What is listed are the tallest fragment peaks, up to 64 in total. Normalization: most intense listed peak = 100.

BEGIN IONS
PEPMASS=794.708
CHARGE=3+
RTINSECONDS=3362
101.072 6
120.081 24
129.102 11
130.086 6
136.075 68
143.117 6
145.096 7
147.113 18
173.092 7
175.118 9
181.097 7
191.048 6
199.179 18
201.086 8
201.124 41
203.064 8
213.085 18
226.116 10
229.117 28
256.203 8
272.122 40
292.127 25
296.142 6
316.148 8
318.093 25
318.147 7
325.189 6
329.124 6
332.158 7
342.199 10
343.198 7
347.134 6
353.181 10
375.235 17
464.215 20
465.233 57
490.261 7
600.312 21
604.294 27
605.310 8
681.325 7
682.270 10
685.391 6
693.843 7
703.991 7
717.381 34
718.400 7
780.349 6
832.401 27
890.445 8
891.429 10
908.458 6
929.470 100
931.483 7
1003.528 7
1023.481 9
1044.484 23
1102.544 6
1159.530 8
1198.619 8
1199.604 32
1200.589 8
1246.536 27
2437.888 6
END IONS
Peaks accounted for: y1 = 175.12; y3 = 375.24; y4 = 490.26; y5 = 604.29; y6 = 717.38; y7 = 832.40; y8 = 929.47; y8++ = 465.23; y9 = 1044.48; y10 = 1159.53; y11 = 1246.54; b2 = 173.09; b4 = 464.22; b5 = 682.27; b7 = 908.46; b8 = 1023.48; b3-H2O = 318.15; b7-H2O = 890.45; b7-NH3 = 891.43; a2 = 145.10; IS internal = 201.12; SD internal = 203.06; DP internal = 213.09; ID internal = 229.12; YQ internal = 292.13; DIS internal = 316.15; SDD internal = 318.09; W(diox)L internal = 332.16; LID internal = 342.20; QW(diox) internal = 347.13; imm(Q) = 101.07; imm(Y) = 136.08
Candidate: ATYQW(diox)LIDISDDPDLNDSLR
Confidence: fairly high
Monoisotopic mass: 2381.1023 Da
Share of listed intensity explained: 66%
Bonds covered: 15 of 19
Protein match: Protein CotJC (cotJC, Q45538)
Residues whose order the peaks leave open: A1-T2, Y3-Q4, S18-L19

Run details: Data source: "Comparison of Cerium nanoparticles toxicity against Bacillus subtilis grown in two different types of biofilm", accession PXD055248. Taxon: Bacillus subtilis. The sample: strain: NCIB3610. Proteins were cut into peptides with trypsin. Analysis was carried out on Q Exactive.